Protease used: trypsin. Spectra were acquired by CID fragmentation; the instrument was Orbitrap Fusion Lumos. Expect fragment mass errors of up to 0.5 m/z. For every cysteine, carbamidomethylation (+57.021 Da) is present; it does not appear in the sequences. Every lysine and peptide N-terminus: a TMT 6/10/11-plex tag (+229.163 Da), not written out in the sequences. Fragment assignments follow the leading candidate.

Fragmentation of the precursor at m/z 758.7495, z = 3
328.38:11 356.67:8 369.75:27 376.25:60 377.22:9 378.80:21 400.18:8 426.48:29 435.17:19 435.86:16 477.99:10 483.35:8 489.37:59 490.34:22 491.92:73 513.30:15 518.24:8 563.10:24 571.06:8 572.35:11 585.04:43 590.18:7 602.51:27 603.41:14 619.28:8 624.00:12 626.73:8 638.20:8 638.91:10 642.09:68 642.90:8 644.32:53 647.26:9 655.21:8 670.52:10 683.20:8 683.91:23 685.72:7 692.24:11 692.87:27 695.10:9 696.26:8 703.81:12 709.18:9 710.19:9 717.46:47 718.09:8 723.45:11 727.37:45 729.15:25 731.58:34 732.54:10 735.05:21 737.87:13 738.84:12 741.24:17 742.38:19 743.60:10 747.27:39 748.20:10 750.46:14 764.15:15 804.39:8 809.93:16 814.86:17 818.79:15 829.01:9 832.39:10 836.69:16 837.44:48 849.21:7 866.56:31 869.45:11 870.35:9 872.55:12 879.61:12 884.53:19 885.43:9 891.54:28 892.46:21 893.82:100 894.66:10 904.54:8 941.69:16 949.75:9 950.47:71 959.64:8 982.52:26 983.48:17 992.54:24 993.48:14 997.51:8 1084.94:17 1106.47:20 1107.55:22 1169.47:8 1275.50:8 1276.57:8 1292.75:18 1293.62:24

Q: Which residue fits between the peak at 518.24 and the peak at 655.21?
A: A residue mass of 137.06, that of histidine (H), matches the observed gap of 136.97.

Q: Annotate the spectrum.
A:
| m/z | ion |
|---|---|
| 376.25 | y1 +K |
| 489.37 | y2 +L |
| 602.51 | y3 +L |
| 731.58 | y4 +E |
| 891.54 | y5 +C |
| 992.54 | y6 +T |
| 1292.75 | y8 +WN |
| 518.24 | b3 +SSN |
| 655.21 | b4 +H |
| 328.38 | b4^2+ |
| 378.80 | b5^2+ +T |
| 869.45 | b6 +L |
| 982.52 | b7 +I |
| 491.92 | b7^2+ |
| 585.04 | b8^2+ +W |
| 642.09 | b9^2+ +N |
| 893.82 | b13^2+ |
| 950.47 | b14^2+ +L |
| 377.22 | y1 M+1 |
| 490.34 | y2 M+1 |
| 732.54 | y4 M+1 |
| 983.48 | b7 M+1 |
| 993.48 | y6 M+1 |

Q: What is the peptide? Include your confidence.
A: SSNHTLIWNTCELLK
Est. probability: 99%

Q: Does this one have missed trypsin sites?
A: Zero.